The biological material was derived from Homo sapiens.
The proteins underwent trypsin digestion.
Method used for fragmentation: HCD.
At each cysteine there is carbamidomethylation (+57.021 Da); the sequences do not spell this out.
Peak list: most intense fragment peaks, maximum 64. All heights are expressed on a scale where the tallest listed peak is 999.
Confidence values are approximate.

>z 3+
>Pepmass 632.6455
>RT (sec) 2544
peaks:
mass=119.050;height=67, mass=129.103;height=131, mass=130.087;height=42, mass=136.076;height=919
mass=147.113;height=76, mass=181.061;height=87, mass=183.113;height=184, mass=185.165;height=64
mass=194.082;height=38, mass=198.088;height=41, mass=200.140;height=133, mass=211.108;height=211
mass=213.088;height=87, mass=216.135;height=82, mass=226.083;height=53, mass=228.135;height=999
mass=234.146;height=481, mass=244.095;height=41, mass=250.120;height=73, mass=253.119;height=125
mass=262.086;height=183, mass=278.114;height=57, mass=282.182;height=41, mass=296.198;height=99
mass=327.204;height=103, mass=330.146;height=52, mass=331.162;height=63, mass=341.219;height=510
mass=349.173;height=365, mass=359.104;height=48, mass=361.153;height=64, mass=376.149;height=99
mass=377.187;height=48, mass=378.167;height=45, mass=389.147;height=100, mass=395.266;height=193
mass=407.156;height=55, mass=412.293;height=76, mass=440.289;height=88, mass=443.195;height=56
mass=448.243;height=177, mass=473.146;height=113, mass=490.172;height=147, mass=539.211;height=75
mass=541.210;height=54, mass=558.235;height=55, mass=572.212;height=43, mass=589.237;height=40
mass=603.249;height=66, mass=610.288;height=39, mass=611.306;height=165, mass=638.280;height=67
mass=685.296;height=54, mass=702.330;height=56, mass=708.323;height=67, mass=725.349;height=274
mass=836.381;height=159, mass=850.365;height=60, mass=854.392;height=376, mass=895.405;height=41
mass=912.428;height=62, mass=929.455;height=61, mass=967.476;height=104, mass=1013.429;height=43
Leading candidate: LNLVNM(+15.99)NNIENYVDSK
Assignment confidence: 99%
Mass error: +2.7 ppm
Organism: Homo sapiens
Precursor neutral mass: 1894.915 Da
Identified fragments: y1 (147.113); y2 (234.146); y3 (349.173); y4 (448.243); y5 (611.306); y6 (725.349); y7 (854.392); y8 (967.476); b2 (228.135); b3 (341.219); b4 (440.289); b8 (929.455); y1-H2O (129.103); y1-NH3 (130.087); y2-H2O (216.135); y3-H2O (331.162); y6-NH3 (708.323); y7-H2O (836.381); b2-NH3 (211.108); b8-NH3 (912.428); a2 (200.140); a4 (412.293); int EN-H2O (226.083); int EN (244.095); int NY-CO (250.120); int NM(+15.99) (262.086); int NY (278.114); int NLV (327.204); int VNM(+15.99) (361.153); int YVD (378.167); int ENY-H2O (389.147); int ENY (407.156); int NM(+15.99)NN (490.172); imm Y (136.076)